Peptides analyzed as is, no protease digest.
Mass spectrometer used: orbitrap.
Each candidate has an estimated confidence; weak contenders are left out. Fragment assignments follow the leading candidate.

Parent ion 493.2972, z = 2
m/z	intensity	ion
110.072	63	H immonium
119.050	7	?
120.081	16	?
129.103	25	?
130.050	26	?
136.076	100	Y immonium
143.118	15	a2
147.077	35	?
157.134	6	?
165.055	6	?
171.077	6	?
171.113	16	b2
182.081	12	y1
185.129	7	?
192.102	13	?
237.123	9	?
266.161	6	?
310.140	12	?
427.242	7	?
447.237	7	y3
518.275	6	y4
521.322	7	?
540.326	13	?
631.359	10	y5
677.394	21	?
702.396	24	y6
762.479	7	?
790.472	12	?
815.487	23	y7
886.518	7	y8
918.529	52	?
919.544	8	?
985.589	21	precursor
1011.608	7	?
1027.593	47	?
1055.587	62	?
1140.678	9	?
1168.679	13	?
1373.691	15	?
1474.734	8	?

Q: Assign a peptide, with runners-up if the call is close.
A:
1. VAIALAHKY, probability 99%

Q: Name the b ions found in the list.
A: b2.

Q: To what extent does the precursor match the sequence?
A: From the calculated m/z, 493.2951, an error of +4.3 ppm follows.

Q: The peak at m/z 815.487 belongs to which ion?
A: The identity of the m/z 815.487 peak is y7: the last 7 residues (IALAHKY), charge 1+.

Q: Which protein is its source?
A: Hemoglobin subunit epsilon (HBE1, P02100), residues 138 to 146.